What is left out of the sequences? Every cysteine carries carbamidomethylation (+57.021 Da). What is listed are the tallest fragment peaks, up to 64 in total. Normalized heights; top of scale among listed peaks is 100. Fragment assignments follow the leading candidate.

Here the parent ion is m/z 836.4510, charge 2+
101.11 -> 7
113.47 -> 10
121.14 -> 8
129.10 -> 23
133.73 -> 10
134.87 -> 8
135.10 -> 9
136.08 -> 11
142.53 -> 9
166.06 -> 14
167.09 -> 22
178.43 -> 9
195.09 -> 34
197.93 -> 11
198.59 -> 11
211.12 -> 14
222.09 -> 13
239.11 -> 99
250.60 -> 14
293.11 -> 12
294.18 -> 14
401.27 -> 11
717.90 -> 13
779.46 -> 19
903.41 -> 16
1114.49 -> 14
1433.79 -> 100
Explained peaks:
| m/z | ion |
|---|---|
| 779.46 | y6 |
| 1433.79 | y12 |
| 239.11 | b2 |
| 129.10 | y1-H2O |
| 211.12 | a2 |
| 101.11 | imm K |
| 136.08 | imm Y |
First choice: THPTIDDIYVELKK
Reliability: 60%
Lower-ranked matches: another sequence or form (40%)
Precursor neutral mass: 1670.887 Da

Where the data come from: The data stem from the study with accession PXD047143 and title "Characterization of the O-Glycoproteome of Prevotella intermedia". Origin (species): Prevotella intermedia ATCC 25611 = DSM 20706. Recorded for this sample: strain: ATCC 25611. The peptides result from digestion with trypsin. Data acquired on Orbitrap Fusion Lumos.